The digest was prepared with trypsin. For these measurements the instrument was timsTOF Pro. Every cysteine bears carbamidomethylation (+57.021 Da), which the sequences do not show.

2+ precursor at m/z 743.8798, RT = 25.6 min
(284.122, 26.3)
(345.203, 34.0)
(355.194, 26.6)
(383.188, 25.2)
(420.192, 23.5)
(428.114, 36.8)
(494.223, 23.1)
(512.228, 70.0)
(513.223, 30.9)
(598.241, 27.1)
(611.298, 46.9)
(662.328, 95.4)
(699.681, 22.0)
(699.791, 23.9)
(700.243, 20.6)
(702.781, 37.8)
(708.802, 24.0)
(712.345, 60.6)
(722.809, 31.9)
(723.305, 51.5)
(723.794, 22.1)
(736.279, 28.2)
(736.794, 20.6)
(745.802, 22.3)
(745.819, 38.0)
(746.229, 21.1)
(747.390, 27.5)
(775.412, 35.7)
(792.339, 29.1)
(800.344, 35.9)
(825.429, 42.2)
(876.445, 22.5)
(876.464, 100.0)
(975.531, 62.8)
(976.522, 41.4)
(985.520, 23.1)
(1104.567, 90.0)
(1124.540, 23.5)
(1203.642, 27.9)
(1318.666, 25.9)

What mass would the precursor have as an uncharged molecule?
The value is 1485.745 Da, the product of (m/z − 1.00728) and 2.

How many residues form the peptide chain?
Peptide length = 14 residues.

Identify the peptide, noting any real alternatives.
PADVEVTITSEPTK
P(correct): 99%

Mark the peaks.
{"b3": 284.122, "a4": 355.194, "b4": 383.188, "b5-18": 494.223, "b5": 512.228, "b6": 611.298, "y6": 662.328, "b7": 712.345, "y7": 775.412, "b8": 825.429, "y8": 876.464, "y9": 975.531, "y10": 1104.567, "b11-18": 1124.540, "y11": 1203.642, "y12": 1318.666}

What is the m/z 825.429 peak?
For m/z 825.429, the assignment is b8: the first 8 residues (PADVEVTI), charge 1+.